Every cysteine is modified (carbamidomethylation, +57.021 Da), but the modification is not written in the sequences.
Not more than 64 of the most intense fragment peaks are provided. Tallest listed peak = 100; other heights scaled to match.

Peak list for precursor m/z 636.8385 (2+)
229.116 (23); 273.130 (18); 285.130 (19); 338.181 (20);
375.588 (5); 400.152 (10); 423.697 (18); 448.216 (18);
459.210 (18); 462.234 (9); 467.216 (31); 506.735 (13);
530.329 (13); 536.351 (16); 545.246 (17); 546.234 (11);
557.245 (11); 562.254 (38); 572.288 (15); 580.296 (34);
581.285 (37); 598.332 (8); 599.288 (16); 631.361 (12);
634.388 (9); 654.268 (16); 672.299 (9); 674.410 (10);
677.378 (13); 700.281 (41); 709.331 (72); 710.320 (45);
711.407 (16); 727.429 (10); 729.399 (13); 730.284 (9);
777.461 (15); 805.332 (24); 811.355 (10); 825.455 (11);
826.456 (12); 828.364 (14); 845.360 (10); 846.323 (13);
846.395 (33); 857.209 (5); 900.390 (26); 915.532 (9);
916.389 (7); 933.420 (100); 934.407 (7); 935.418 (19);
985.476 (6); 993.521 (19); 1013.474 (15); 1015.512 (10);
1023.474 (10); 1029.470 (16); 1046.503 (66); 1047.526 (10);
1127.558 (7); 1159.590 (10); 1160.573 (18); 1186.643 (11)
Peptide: ILLSHFNWDK - 0.99
Modifications: none; Explained intensity: 45%; Bond coverage: 7 of 9; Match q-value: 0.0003; Taxon: Mus musculus; Residues the ladder does not order: W8-K10
Annotation: 338.181 [internal LSH]; 423.697 [y6++]; 448.216 [y3+]; 467.216 [y7++]; 545.246 [y4-NH3+]; 562.254 [y4+]; 580.296 [y9++]; 709.331 [y5+]; 711.407 [b6+]; 825.455 [b7+]; 828.364 [y6-H2O+]; 846.395 [y6+]; 916.389 [y7-NH3+]; 933.420 [y7+]; 993.521 [b8-H2O+]; 1029.470 [y8-NH3+]; 1046.503 [y8+]; 1159.590 [y9+]

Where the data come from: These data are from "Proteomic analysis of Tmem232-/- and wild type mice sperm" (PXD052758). Sample origin: Mus musculus. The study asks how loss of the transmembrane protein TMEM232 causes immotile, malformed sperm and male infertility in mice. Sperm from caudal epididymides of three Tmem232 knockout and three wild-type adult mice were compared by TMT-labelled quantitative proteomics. Sperm lysed in 8 M urea with protease inhibitors, sonicated, BCA-quantified, trypsin-digested, TMT-labelled; UPLC coupled to timsTOF Pro; MaxQuant search against UniProt mouse. Sample conditions: material: sperm from caudal epididymis; time: 8 weeks old; multiplexed genotypes: Tmem232 knockout and wild type. Digestion of the proteins employed trypsin. Note that the instrument was timsTOF Pro. Fragment m/z values are singly charged equivalents where a charge could be assigned, and as recorded otherwise.